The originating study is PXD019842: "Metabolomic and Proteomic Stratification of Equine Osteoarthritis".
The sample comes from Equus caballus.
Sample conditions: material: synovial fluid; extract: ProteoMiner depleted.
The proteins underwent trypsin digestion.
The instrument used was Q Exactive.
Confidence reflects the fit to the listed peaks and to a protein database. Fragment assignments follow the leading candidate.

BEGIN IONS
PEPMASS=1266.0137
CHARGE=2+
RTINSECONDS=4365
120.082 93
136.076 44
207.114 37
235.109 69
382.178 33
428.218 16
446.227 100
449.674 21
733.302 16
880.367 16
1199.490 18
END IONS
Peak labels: 120.082 (imm(F)); 136.076 (imm(Y)); 207.114 (a2); 235.109 (b2); 382.178 (b3); 428.218 (y4-18); 446.227 (y4); 733.302 (y7); 880.367 (y8); 1199.490 (y11)
Assignment: AYFMGGEAGDAFDGFDFGDDPSDK [90%]
Formula: C112H147N25O41S
Precursor error: +8.7 ppm
Explained intensity: 96%
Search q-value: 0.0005
From protein: Fibrinogen gamma chain (FGG, F6W2Y1)
Location: 312-335
Species: Equus caballus
Cleavage: one end was not made by the enzyme
Residues the ladder does not order: A1-Y2, M4-D13, G14-D16, G18-D20, P21-K24